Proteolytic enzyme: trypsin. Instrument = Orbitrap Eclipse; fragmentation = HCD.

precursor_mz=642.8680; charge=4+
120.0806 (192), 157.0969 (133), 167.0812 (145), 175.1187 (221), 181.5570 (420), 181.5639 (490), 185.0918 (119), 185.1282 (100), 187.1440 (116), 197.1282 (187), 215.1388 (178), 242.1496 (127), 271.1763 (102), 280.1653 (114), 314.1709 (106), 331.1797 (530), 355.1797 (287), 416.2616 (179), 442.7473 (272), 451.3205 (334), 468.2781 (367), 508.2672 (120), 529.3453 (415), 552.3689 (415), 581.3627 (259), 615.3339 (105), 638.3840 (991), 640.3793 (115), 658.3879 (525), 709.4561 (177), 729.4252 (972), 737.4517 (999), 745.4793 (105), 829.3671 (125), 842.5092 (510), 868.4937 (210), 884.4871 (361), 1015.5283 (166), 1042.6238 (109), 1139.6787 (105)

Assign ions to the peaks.
ion	m/z
y1+ +R	175.12
y3+ +QL	416.26
y4+ +L	529.35
y5+ +E	658.39
y6+ +A	729.43
y7+ +L	842.51
y9+ +SI	1042.62
y10+ +P	1139.68
b1+ +[+304.2071]-Y	468.28
b2+ +I	581.36
b3+ +G	638.38
b4+ +V	737.45
b5+ +M[+15.9949]	884.49
b6+ +M	1015.53
y2-NH3+	271.18
y5-H2O+	640.38
a4+	709.46
internal GV	157.10
internal SP-H2O	167.08
internal SP	185.09
internal LA	185.13
internal LT-CO	187.14
internal LT-H2O	197.13
internal LT	215.14
internal LQ	242.15
internal LAE	314.17

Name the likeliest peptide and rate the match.
  [+304.2071]-YIGVM[+15.9949]MLTLSPSILAELQLR (95%)
  [+304.2071]-YIGVMM[+15.9949]LTLSPSILAELQLR (5%)
Localization is not certain.

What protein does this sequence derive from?
Serine protease HTRA2, mitochondrial (HTRA2, O43464), residues 361 to 380.

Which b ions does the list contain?
b1, b2, b3, b4, b5 and b6.